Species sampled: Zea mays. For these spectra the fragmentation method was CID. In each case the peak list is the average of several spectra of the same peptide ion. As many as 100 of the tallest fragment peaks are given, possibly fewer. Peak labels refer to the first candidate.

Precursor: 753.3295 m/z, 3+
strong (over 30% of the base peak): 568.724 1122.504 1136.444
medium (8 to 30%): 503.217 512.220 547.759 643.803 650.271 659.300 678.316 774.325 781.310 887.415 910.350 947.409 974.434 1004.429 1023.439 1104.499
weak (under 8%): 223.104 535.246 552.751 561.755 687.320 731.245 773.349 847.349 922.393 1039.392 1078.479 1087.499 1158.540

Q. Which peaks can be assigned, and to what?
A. 568.72 y9(2+); 1122.50 b10; 1136.44 y9; 1023.44 b9; 1004.43 y17(2+); 910.35 y7; 781.31 y6; 650.27 y5; 503.22 b9-18(2+); 512.22 b9(2+); 1104.50 b10-18; 947.41 y16(2+); 552.75 b10-18(2+); 223.10 a2; 1039.39 y8; 561.76 b10(2+); 847.35 y14(2+); 535.25 y4; 922.39 b8; 731.25 int PEEMDE

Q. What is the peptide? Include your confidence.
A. SYNSLGHYTVPEEMDEVC(cam)K, almost certain, 99%